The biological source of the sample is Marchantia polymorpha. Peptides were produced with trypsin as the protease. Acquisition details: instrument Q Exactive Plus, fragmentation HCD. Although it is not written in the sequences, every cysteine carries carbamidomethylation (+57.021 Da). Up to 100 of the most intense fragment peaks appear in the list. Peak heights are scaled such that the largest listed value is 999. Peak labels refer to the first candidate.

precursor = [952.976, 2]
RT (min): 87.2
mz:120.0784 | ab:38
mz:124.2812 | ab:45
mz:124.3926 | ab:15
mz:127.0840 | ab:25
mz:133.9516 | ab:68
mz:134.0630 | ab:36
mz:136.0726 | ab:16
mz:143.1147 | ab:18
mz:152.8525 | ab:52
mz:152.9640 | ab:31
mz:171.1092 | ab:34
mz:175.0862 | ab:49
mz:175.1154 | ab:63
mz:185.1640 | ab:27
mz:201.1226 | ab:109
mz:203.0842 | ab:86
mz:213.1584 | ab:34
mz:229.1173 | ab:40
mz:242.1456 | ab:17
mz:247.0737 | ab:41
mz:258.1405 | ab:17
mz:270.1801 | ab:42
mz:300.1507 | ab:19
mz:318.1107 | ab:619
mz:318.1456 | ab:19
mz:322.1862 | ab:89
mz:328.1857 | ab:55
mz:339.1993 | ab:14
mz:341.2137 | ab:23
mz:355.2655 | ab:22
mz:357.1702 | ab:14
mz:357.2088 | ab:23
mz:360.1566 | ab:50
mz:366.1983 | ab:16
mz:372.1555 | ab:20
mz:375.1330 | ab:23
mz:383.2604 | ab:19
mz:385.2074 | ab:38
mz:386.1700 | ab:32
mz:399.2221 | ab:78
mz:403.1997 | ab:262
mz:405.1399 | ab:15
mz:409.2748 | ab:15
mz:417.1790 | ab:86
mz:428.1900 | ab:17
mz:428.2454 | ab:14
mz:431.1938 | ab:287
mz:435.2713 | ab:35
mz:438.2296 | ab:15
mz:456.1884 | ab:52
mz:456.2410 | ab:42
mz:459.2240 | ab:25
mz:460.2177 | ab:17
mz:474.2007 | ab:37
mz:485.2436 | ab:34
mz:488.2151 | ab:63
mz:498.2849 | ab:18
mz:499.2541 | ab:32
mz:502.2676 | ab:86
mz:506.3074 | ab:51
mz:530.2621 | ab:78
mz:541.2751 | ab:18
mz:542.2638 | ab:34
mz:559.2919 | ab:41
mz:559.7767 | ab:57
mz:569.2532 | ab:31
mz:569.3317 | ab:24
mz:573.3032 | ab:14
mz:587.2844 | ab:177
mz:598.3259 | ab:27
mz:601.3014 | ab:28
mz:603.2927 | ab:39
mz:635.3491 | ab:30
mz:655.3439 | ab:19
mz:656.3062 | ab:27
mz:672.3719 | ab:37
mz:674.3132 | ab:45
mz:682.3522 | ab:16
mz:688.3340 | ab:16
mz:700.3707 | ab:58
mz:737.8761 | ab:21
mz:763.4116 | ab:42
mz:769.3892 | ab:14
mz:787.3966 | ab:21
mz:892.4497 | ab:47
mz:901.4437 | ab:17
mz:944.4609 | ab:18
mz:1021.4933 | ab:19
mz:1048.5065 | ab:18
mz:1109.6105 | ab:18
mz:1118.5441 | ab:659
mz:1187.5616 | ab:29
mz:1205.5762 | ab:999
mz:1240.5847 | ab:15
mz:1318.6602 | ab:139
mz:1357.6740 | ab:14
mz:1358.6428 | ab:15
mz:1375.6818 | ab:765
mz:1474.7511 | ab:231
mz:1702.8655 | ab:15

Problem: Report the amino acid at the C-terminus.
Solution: Arginine, symbol R.

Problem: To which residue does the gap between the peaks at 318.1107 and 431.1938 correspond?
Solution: Here the gap is 113.0831, a match for leucine or isoleucine (L/I) with its residue mass of 113.0841.

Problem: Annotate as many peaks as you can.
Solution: 322.1862 y2 +FR | 435.2713 y3 +I | 506.3074 y4 +A | 635.3491 y5 +E | 763.4116 y6 +Q | 892.4497 y7 +E | 1021.4933 y8 +E | 1118.5441 y9 +P | 559.7767 y9^2+ | 1205.5762 y10 +S | 603.2927 y10^2+ | 1318.6602 y11 +I | 1375.6818 y12 +G | 1474.7511 y13 +V | 737.8761 y13^2+ | 1702.8655 y15 +DI | 203.0842 b2 +AM | 318.1107 b3 +D | 431.1938 b4 +I | 530.2621 b5 +V | 587.2844 b6 +G | 700.3707 b7 +I | 787.3966 b8 +S | 1187.5616 y10-H2O | 1357.6740 y12-H2O | 1358.6428 y12-NH3 | 682.3522 b7-H2O | 769.3892 b8-H2O | 403.1997 a4 | 502.2676 a5 | 559.2919 a6 | 672.3719 a7 | 944.4609 parent-NH3^2+ | 185.1640 internal IV-CO | 201.1226 internal IS | 213.1584 internal IV | 229.1173 internal DI | 247.0737 internal MD | 270.1801 internal IVG | 328.1857 internal DIV | 360.1566 internal MDI | 385.2074 internal DIVG | 459.2240 internal MDIV | 120.0784 Imm-F

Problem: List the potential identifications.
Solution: AMDIVGISPEEQEAIFR
Est. probability: 0.99

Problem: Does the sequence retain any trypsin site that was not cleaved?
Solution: None present.

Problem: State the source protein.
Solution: Uncharacterized protein (AXG93_4225s1010, A0A176WRP2), residues 395 to 411.

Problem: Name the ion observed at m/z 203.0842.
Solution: The identity of the m/z 203.0842 peak is b2: the first 2 residues (AM), charge 1+.

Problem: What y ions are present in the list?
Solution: y2, y3, y4, y5, y6, y7, y8, y9, y10, y11, y12, y13 and y15.